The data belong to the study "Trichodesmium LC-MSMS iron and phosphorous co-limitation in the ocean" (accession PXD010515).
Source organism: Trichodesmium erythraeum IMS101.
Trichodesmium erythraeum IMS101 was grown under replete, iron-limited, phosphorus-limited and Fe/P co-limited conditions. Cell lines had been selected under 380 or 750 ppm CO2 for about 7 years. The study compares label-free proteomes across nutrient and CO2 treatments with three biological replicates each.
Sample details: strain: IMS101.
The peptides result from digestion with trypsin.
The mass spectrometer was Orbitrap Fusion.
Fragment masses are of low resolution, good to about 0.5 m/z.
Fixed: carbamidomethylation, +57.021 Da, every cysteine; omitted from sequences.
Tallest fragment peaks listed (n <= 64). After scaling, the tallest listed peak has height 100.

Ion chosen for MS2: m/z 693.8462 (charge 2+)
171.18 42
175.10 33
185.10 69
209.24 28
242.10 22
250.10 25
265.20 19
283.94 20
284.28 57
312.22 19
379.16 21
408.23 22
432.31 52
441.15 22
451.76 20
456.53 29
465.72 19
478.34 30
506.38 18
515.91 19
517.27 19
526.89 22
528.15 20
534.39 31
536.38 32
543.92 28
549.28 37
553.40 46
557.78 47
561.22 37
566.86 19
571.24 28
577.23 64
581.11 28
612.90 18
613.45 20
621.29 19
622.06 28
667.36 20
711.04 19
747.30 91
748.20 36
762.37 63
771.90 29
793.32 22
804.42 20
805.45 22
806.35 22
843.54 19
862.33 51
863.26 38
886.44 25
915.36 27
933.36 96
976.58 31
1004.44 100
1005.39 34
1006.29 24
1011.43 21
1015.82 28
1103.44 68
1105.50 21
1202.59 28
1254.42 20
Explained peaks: 175.10 is y1, 432.31 is y4, 561.22 is y5, 747.30 is y7, 862.33 is y8, 933.36 is y9, 1004.44 is y10, 1103.44 is y11, 1202.59 is y12, 185.10 is b2, 284.28 is b3, 915.36 is y9-H2O, 748.20 is y7 iso1, 1005.39 is y10 iso1
Putative IDs:
  ALVVAADGEEAGER - very strong, 99%
Calculated mass: 1385.6787 Da; Mass error: -0.6 ppm; Share of listed intensity explained: 37%; Backbone bonds with an ion: 9 of 13; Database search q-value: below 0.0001; Protein match: Nitroreductase domain-containing protein (Tery_2359, Q112J5); Species: Trichodesmium erythraeum